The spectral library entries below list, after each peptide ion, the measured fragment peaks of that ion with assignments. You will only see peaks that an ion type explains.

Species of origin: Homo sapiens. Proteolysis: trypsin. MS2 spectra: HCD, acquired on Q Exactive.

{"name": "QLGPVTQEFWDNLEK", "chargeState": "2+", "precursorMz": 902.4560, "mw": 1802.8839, "peak_mz": [120.08, 129.10, 147.11, 155.08, 169.13, 197.13, 214.16, 228.13, 242.15, 254.15, 276.16, 299.17, 478.27, 503.28, 618.31, 753.36, 804.39, 893.45, 951.46, 1080.50, 1208.56, 1309.62, 1562.75], "i": [10, 22, 22, 17, 17, 19, 52, 9, 52, 9, 10, 23, 19, 17, 23, 19, 46, 100, 32, 35, 41, 82, 45], "ion": ["Imm-F", "y1-18", "y1", "GP internal", "PV-28 internal", "PV internal", "a2", "NL internal", "b2", "GPV internal", "y2", "b3", "b5-17", "y4", "y5", "y12^2+", "y6", "precursor-18^2+", "y7", "y8", "y9", "y10", "y13"]}
Chance of being right: 99%

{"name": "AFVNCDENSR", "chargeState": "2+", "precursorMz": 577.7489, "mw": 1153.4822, "peak_mz": [120.08, 191.12, 214.12, 219.11, 505.23, 620.26, 723.28, 820.29, 837.32, 936.39], "i": [42, 61, 7, 78, 9, 7, 36, 8, 100, 72], "ion": ["Imm-F", "a2", "VN internal", "b2", "y4", "y5", "y6", "y7-17", "y7", "y8"]}
Chance of being right: 99%

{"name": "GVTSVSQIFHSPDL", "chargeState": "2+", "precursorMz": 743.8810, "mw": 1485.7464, "peak_mz": [120.08, 129.10, 157.10, 171.08, 189.09, 240.14, 258.15, 327.17, 344.18, 345.18, 372.17, 426.24, 431.21, 444.25, 485.25, 568.27, 697.33, 715.34, 828.43, 939.46, 956.49, 1025.50, 1043.52, 1142.59, 1143.58, 1229.61, 1330.68], "i": [11, 50, 35, 13, 10, 12, 30, 59, 21, 15, 12, 37, 19, 10, 11, 30, 12, 35, 22, 9, 16, 12, 100, 19, 19, 27, 13], "ion": ["Imm-F", "a2", "b2", "TS-18 internal", "TS internal", "b3-18", "b3", "b4-18", "y3", "b4", "FHS internal", "b5-18", "y4", "b5", "IFHS internal", "y5", "y6-18", "y6", "y7", "y8-17", "y8", "y9-18", "y9", "y10", "b11", "y11", "y12"]}
Chance of being right: 99%